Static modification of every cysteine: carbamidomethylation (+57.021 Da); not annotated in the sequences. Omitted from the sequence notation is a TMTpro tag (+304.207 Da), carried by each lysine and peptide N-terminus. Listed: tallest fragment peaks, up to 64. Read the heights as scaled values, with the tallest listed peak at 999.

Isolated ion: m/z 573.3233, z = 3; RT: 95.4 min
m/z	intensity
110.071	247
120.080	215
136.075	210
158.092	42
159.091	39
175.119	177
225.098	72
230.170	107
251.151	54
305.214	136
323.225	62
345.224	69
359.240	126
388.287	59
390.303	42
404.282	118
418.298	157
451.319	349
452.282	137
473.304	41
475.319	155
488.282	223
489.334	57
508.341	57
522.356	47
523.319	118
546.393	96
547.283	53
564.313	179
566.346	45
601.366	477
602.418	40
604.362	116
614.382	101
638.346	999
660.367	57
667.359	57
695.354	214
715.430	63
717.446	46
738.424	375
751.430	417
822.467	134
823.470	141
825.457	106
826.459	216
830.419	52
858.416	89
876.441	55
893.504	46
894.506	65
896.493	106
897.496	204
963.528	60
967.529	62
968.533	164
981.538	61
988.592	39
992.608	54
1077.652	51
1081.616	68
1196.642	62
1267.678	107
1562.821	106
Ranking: {"FADLAASHLEALR": "firm, 99%"}
PTMs: only the fixed ones; Molecular formula: C71[13C]7H125N19[15N]2O22; Mass error: -0.2 ppm; Share of listed intensity explained: 52%; Backbone bonds with an ion: 11 of 12; Source protein: Tumor suppressor candidate gene 1 protein homolog (Tusc1, Q673H1); Protein positions: 58-70; Neutral mass: 1716.948 Da; Order not fixed by the main ion series: A11-L12
Assigned peaks:
H immonium: 110.071
F immonium: 120.080
y1-NH3: 158.092
y1: 175.119
int SH: 225.098
int HL: 251.151
cleaved tag: 305.214
y3: 359.240
b1: 452.282
y4: 488.282
b2: 523.319
y5: 601.366
b3: 638.346
y6: 738.424
b4: 751.430
b5: 822.467
b5 M+1: 823.470
y7: 825.457
b6: 893.504
y8: 896.493
y9: 967.529

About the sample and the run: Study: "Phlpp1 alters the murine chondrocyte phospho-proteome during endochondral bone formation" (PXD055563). Source species: Mus musculus. Experimental condition: material: chondrocytes; extract: total protein (unenriched); fraction: 10. Digestion of the proteins employed trypsin. Instrument: Orbitrap Fusion Lumos.